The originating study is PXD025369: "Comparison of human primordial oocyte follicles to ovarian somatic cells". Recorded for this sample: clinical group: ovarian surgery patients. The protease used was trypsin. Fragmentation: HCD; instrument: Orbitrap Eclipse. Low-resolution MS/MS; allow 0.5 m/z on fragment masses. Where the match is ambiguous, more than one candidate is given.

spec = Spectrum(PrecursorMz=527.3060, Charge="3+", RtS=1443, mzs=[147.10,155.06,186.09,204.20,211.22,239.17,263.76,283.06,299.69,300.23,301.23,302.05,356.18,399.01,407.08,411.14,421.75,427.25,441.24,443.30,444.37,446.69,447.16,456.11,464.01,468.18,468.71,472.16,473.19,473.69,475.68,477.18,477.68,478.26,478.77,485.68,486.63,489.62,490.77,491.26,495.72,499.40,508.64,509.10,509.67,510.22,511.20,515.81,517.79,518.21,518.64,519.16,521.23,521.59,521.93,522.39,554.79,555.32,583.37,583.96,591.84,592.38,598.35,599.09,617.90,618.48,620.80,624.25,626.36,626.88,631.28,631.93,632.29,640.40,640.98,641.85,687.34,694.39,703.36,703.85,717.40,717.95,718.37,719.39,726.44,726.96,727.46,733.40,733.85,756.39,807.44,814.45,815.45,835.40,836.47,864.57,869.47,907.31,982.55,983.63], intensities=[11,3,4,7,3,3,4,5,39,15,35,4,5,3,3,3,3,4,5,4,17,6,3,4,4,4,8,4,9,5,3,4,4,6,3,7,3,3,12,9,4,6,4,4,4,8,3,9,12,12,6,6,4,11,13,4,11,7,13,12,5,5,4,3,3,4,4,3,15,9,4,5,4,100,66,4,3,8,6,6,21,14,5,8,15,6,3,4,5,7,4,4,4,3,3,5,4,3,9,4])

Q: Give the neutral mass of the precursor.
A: Take the m/z, subtract 1.00728, multiply what remains by 3, and you get 1578.896 Da.

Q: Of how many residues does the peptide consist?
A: 15 residues long.

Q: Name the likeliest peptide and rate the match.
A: LRRGDIIGVQGNPGK - secure, 99%

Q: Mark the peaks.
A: y_1 = 147.10, y_2 = 204.20, y_3 = 301.23, y_5 = 472.16, y_8 = 756.39, y_9 = 869.47, y_10 = 982.55, b_5 = 598.35, b_5++ = 299.69, b_9++ = 490.77, b_10++ = 554.79, b_12++ = 640.40, b_14++ = 717.40, b_11++ or y_6-NH3 = 583.37, precursor-H2O+++ = 521.59, y_10 iso1 = 983.63

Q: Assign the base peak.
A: The annotation at m/z 640.40 is b_12++, which stands for the first 12 residues (LRRGDIIGVQGN), charge 2+.

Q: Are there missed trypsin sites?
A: After R2 and R3; 2 in total.

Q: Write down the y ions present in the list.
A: y1, y2, y3, y5, y8, y9 and y10.

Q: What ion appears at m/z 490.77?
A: m/z 490.77, ion b_9++, the first 9 residues (LRRGDIIGV), charge 2+.